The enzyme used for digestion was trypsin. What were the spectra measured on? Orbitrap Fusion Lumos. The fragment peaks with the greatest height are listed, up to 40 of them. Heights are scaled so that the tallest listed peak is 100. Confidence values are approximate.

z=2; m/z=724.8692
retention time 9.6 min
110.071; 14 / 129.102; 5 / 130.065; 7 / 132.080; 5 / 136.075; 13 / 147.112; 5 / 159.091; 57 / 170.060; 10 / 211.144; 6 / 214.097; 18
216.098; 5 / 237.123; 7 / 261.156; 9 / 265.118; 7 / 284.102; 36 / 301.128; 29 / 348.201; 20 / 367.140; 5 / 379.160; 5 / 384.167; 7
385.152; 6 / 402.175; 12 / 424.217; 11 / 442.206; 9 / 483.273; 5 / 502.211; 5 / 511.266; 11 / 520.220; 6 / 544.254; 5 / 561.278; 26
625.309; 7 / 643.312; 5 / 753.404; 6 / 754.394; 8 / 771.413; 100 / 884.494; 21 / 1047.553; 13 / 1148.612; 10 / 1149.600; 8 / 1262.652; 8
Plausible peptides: {"WNTYIPLHYNK": "high"}
Chemical formula: C70H97N17O17
Share of listed intensity explained: 84%
Bonds covered: 9 of 10
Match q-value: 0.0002
Fragment annotation:
mz,ion
110.071,imm(H)
129.102,y1-H2O
136.075,imm(Y)
147.112,y1
159.091,imm(W)
211.144,int. IP
216.098,int. NT
237.123,int. TY-CO
261.156,y2
265.118,int. TY
284.102,b2-NH3
301.128,b2
348.201,int. PLH
379.160,int. NTY
384.167,b3-H2O
385.152,b3-NH3
402.175,b3
424.217,y3
511.266,int. PLHY
544.254,y4-NH3
561.278,y4
625.309,int. PLHYN
754.394,y6-NH3
771.413,y6
884.494,y7
1047.553,y8
1148.612,y9
1262.652,y10